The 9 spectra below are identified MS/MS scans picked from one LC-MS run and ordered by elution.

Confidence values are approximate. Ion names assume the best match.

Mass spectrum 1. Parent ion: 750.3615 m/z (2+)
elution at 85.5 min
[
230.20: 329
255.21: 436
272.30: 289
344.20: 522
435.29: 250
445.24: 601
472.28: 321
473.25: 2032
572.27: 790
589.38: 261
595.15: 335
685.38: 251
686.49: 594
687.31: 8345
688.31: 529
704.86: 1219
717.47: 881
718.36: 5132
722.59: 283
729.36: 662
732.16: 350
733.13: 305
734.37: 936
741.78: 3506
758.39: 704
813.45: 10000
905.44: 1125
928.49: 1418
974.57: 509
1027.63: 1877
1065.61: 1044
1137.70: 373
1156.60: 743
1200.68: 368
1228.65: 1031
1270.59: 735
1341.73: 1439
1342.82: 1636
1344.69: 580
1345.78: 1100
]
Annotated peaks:
  272.30 y(2)
  435.29 y(3)
  595.15 y(4)
  813.45 y(6)
  928.49 y(7)
  1027.63 y(8)
  1156.60 y(9)
  344.20 b(1)
  473.25 b(2)
  572.27 b(3)
  687.31 b(4)
  758.39 b(5)
  905.44 b(6)
  1065.61 b(7)
  1228.65 b(8)
  255.21 y(2)-NH3
  445.24 a(2)
  1200.68 a(8)
  741.78 parent-H2O++
  688.31 b(4) isotope
Match: (tmt)-NEVDAFC(cam)YPR
Est. probability: 99%
Share of listed intensity explained: 67%; Bonds covered: 8 of 9; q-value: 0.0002; Neutral mass: 1498.708 Da

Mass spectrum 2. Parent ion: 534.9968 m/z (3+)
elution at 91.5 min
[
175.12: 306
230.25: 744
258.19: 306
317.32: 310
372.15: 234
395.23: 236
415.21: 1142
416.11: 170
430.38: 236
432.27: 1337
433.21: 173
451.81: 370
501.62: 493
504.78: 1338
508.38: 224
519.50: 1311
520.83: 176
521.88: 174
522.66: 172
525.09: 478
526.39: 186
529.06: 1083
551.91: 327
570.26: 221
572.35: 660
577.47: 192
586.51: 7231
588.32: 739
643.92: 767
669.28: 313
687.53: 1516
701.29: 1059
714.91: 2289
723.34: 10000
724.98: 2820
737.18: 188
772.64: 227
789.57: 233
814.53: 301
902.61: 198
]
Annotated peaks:
  175.12 y(1)
  432.27 y(3)
  789.57 y(4)
  395.23 y(4)++
  902.61 y(5)
  451.81 y(5)++
  508.38 y(6)++
  551.91 y(7)++
  643.92 y(9)++
  317.32 b(1)
  430.38 b(2)
  588.32 b(4)
  701.29 b(5)
  814.53 b(6)
  586.51 b(7)++
  714.91 b(9)++
  415.21 y(3)-NH3
  570.26 b(4)-H2O
  529.06 parent-H2O+++
  416.11 y(3)-NH3 isotope
  433.21 y(3) isotope
Match: (tmt)-SLASILK(tmt)PC(cam)R
Est. probability: 99%
Share of listed intensity explained: 47%; Bonds covered: 8 of 9; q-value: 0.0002; Neutral mass: 1601.969 Da

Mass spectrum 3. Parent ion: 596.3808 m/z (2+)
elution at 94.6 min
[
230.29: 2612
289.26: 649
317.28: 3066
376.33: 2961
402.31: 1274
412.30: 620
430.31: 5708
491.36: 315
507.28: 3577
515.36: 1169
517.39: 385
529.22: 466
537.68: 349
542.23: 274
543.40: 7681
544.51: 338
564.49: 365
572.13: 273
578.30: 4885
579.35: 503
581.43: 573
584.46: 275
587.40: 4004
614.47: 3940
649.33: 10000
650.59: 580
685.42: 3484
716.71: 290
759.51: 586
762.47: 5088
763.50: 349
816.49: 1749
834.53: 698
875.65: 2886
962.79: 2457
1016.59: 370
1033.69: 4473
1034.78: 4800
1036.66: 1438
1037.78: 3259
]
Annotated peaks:
  376.33 y(1)
  507.28 y(2)
  578.30 y(3)
  649.33 y(4)
  762.47 y(5)
  875.65 y(6)
  317.28 b(1)
  430.31 b(2)
  543.40 b(3)
  614.47 b(4)
  685.42 b(5)
  816.49 b(6)
  412.30 b(2)-H2O
  289.26 a(1)
  402.31 a(2)
  515.36 a(3)
  587.40 parent-H2O++
  544.51 b(3) isotope
  579.35 y(3) isotope
  763.50 y(5) isotope
Match: (tmt)-SLIAAMK(tmt)
Est. probability: 99%
Share of listed intensity explained: 72%; Bonds covered: 6 of 6; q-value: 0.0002; Neutral mass: 1190.747 Da

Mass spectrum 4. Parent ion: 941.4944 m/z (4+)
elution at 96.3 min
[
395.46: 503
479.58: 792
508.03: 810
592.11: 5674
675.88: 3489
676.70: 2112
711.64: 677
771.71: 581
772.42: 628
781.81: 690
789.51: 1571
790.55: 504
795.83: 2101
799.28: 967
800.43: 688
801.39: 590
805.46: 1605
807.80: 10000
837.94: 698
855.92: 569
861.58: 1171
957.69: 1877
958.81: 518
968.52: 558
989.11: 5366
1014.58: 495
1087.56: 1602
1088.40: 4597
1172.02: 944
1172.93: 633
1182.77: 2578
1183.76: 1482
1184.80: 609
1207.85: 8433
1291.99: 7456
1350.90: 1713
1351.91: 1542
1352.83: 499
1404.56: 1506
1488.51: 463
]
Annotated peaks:
  789.51 y(5)
  395.46 y(5)++
  957.69 y(7)
  479.58 y(7)++
  1014.58 y(8)
  508.03 y(8)++
  1182.77 y(10)
  592.11 y(10)++
  1350.90 y(12)
  675.88 y(12)++
  711.64 y(13)++
  795.83 y(15)++
  807.80 b(13)++
  855.92 b(14)++
  1087.56 b(19)++
  1172.02 b(21)++
  790.55 y(5) isotope
  958.81 y(7) isotope
  1183.76 y(10) isotope
  1351.91 y(12) isotope
Match: (tmt)-SLADTC(cam)EQTHGLAPPPAPTPAAPAPAGPAPSQTK(tmt)
Est. probability: 90%
Share of listed intensity explained: 50%; Bonds covered: 9 of 33; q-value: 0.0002; Neutral mass: 3761.948 Da

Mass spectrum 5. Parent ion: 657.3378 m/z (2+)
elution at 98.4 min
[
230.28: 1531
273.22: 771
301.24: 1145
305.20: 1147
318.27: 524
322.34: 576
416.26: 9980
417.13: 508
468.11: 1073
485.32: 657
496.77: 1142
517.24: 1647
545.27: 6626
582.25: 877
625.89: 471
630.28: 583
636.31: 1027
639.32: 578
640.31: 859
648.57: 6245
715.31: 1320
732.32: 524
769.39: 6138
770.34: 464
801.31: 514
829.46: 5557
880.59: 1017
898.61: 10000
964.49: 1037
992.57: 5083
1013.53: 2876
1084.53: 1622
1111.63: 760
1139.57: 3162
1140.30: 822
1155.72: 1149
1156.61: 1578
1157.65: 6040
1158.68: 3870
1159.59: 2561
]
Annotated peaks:
  322.34 y(2)
  485.32 y(3)
  769.39 y(6)
  898.61 y(7)
  1013.53 y(8)
  301.24 b(1)
  416.26 b(2)
  545.27 b(3)
  715.31 b(5)
  829.46 b(6)
  992.57 b(7)
  1139.57 b(8)
  305.20 y(2)-NH3
  582.25 y(4)-NH3
  639.32 y(5)-NH3
  640.31 b(4)-H2O
  273.22 a(1)
  517.24 a(3)
  964.49 a(7)
  1111.63 a(8)
  648.57 parent-H2O++
  417.13 b(2) isotope
  770.34 y(6) isotope
Match: (tmt)-ADELGNYFR
Est. probability: 99%
Share of listed intensity explained: 72%; Bonds covered: 7 of 8; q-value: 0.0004; Neutral mass: 1312.661 Da

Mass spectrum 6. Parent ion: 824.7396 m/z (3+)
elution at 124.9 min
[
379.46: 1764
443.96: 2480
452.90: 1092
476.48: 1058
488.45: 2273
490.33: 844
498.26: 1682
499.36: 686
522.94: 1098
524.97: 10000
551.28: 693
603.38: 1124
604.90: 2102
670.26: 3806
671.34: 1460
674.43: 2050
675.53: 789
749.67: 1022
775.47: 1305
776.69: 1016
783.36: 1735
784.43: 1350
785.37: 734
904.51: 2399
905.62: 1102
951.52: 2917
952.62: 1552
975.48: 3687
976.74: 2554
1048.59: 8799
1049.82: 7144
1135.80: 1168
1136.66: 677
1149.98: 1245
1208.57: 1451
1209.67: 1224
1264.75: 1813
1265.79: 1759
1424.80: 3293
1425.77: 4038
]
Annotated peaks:
  498.26 y(3)
  670.26 y(5)
  783.36 y(6)
  951.52 y(8)
  476.48 y(8)++
  524.97 y(9)++
  1208.57 y(10)
  604.90 y(10)++
  749.67 y(12)++
  490.33 b(2)
  603.38 b(3)
  674.43 b(4)
  775.47 b(5)
  904.51 b(6)
  452.90 b(6)++
  975.48 b(7)
  488.45 b(7)++
  1264.75 b(9)
  1424.80 b(10)
  1149.98 b(18)++
  1048.59 y(18)++ or y(9)
  499.36 y(3) isotope
  671.34 y(5) isotope
  675.53 b(4) isotope
  905.62 b(6) isotope
  952.62 y(8) isotope
  1209.67 y(10) isotope
  1265.79 b(9) isotope
Match: (tmt)-FLLATEAC(cam)EC(cam)PPAIGDWHR
Est. probability: 99%
Share of listed intensity explained: 72%; Bonds covered: 13 of 18; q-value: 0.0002; Neutral mass: 2471.197 Da

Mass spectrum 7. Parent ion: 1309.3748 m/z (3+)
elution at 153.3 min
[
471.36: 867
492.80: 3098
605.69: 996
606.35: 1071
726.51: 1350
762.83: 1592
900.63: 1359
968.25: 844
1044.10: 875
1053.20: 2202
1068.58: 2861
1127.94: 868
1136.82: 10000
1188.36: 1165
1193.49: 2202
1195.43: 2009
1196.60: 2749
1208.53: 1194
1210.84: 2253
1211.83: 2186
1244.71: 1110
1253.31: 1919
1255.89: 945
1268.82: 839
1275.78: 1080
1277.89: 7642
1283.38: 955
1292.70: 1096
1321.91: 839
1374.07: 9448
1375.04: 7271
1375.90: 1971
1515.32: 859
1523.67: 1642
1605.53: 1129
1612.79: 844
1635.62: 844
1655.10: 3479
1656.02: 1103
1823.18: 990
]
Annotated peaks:
  900.63 y(6)
  1068.58 y(8)
  1196.60 y(9)
  1523.67 y(12)
  1136.82 y(21)++
  726.51 b(4)
  492.80 b(6)++
  1210.84 b(8)
  606.35 b(8)++
  1374.07 b(9)
  1655.10 b(12)
  1823.18 b(14)
  471.36 y(2)-H2O
  762.83 y(12)++ or b(11)-H2O++
  1193.49 y(22)++ or b(21)-H2O++
  1375.04 b(9) isotope
  1656.02 b(12) isotope
Match: (tmt)-HFLVEELLYPAIPAPGAGALNPDDQPAPEQGIK(tmt)
Est. probability: 90%
Share of listed intensity explained: 61%; Bonds covered: 10 of 32; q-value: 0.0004; Neutral mass: 3925.103 Da

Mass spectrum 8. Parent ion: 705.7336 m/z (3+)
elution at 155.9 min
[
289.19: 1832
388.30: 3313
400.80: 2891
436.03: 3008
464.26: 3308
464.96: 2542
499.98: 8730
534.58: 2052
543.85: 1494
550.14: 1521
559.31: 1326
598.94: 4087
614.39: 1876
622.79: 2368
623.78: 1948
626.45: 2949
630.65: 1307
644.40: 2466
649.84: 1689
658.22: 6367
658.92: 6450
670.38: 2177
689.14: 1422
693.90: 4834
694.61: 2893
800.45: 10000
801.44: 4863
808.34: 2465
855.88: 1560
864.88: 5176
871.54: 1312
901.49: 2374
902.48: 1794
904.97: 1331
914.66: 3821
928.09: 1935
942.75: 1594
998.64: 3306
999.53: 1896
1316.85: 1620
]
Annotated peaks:
  289.19 y(3)
  388.30 y(4)
  800.45 y(8)
  400.80 y(8)++
  901.49 y(9)
  559.31 y(11)++
  626.45 b(4)
  436.03 b(6)++
  464.26 b(7)++
  998.64 b(8)
  499.98 b(8)++
  658.22 b(11)++
  808.34 b(14)++
  864.88 b(15)++
  942.75 b(17)++
  614.39 y(13)-H2O++
  534.58 b(9)-H2O++
  598.94 b(10)-H2O++
  904.97 b(16)-H2O++
  649.84 b(11)-H2O++ or b(11)-NH3++
  801.44 y(8) isotope
  999.53 b(8) isotope
Match: (tmt)-ILLGPFGASETPMAIVGGR
Est. probability: 90%
Share of listed intensity explained: 64%; Bonds covered: 10 of 18; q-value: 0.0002; Neutral mass: 2114.179 Da

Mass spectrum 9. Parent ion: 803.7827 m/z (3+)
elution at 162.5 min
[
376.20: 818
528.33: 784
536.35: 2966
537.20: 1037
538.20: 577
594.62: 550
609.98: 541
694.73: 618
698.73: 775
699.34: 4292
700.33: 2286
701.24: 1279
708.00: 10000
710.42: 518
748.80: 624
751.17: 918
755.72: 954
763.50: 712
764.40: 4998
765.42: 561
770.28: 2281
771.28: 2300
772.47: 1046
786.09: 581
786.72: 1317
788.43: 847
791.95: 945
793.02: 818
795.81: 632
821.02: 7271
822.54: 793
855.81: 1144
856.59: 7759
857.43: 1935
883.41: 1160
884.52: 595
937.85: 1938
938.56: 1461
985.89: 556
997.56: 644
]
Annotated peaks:
  376.20 y(1)
  536.35 y(2)
  699.34 y(3)
  770.28 y(4)
  883.41 y(5)
  528.33 b(8)++
  764.40 b(12)++
  855.81 b(14)++
  937.85 b(15)++
  537.20 y(2) isotope
  700.33 y(3) isotope
  884.52 y(5) isotope
Match: (tmt)-LVADQEVAMNLLLAYC(cam)K(tmt)
Est. probability: 90%
Share of listed intensity explained: 34%; Bonds covered: 6 of 16; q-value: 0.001; Neutral mass: 2408.326 Da

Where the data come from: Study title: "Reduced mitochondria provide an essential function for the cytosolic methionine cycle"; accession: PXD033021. Material from Paratrimastix pyriformis was analysed. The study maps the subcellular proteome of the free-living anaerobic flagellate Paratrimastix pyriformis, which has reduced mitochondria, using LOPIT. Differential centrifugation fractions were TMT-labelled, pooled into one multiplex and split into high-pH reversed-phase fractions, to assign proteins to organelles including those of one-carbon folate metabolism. Conditions of this sample: material: cells; tmt channels: differential centrifugation subcellular fractions (LOPIT). The digesting enzyme was trypsin. The mass spectrometer used was Orbitrap Fusion, with CID as the fragmentation method. Low-resolution MS/MS; allow 0.5 m/z on fragment masses.